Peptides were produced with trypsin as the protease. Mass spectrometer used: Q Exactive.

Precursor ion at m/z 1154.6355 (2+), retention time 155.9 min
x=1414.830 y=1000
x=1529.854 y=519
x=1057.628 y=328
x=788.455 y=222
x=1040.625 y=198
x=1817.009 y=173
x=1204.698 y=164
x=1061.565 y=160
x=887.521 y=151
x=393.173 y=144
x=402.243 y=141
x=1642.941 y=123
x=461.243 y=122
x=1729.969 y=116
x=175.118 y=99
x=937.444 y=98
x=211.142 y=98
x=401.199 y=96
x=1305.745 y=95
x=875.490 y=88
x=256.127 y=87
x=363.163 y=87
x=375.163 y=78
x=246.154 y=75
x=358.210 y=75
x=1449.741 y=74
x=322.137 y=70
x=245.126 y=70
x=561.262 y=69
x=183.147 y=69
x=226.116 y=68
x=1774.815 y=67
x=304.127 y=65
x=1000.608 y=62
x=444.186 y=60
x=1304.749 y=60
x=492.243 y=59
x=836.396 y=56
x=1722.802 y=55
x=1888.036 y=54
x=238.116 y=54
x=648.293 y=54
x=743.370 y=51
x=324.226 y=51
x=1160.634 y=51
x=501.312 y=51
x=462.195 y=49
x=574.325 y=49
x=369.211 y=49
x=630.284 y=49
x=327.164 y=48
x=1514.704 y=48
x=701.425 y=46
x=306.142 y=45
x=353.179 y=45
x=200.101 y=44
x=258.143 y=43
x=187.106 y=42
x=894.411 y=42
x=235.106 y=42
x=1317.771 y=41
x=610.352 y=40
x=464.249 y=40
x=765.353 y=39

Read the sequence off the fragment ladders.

From precursor m/z 1154.6355 and charge 2+, the neutral mass comes to 2307.256 Da.

y series, read from the C-terminus, starting from water plus a proton (19.018):
y1 175.118: +156.100 = R
y2 246.154: +71.036 = A
y? 402.243: +156.089 = a gap that could be R, or G + V
y? 501.312: +99.069 = V
y? 701.425: +200.113 = a gap that could be L/I + S, or T + V
y? 788.455: +87.030 = S
y? 887.521: +99.066 = V
y? 1000.608: +113.087 = L/I
y? 1057.628: +57.020 = G
y? 1204.698: +147.070 = F
y? 1317.771: +113.073 = L/I
y? 1414.830: +97.059 = P
y? 1529.854: +115.024 = D
y? 1642.941: +113.087 = L/I
y? 1729.969: +87.028 = S
y? 1817.009: +87.040 = S
y? 1888.036: +71.027 = A
Difference between MH+ and the last y ion: 420.23 = residues not identified by this step

The b ions, taken from the N-terminus, build up from a proton (1.007):
b? 187.106: +186.099 = a gap that could be W, or S + V
b? 492.243: +305.137 = residues not identified by this step
b? 894.411: +402.168 = residues not identified by this step

Across the two ladders, b 187.106 to the complement of y 1888.036: 234.13 = a gap that could be H + P

Result: [gap 186.099][gap 234.13]ASSLDPLFGLVS[gap 200.113]V[gap 156.089]AR, incomplete where a mass is shown. Each L may be isoleucine.

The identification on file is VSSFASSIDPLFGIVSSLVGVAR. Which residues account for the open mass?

186.099: VS, 186.100 by calculation
234.13: SF, 234.100 by calculation
200.113: SL, 200.116 by calculation
156.089: GV, 156.090 by calculation
The peptide's calculated mass is 2307.247 Da.

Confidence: secure, 99%
What each peak is: 175.12 -> y(1) | 246.15 -> y(2) | 402.24 -> y(4) | 501.31 -> y(5) | 701.43 -> y(7) | 788.46 -> y(8) | 887.52 -> y(9) | 1000.61 -> y(10) | 1057.63 -> y(11) | 1204.70 -> y(12) | 1317.77 -> y(13) | 1414.83 -> y(14) | 1529.85 -> y(15) | 1642.94 -> y(16) | 1729.97 -> y(17) | 1817.01 -> y(18) | 1888.04 -> y(19) | 1061.57 -> y(21)(2+) | 187.11 -> b(2) | 492.24 -> b(5) | 894.41 -> b(9) | 256.13 -> b(3)-18 | 561.26 -> b(6)-18 | 648.29 -> b(7)-18 | 464.25 -> a(5) | 183.15 -> internal PL-28 | 211.14 -> internal PL | 235.11 -> internal SF | 304.13 -> internal SSF-18 | 306.14 -> internal SFA | 322.14 -> internal SSF | 358.21 -> internal PLF | 393.17 -> internal SSFA
Probably mixed in: LLPGLTLQGQITNNPQPYSTFEITASDSIESK (3+), giving 324.23 -> b(3) | 765.35 -> y(7) | 836.40 -> y(8) | 937.44 -> y(9) | 1514.70 -> y(14) | 1774.82 -> y(16)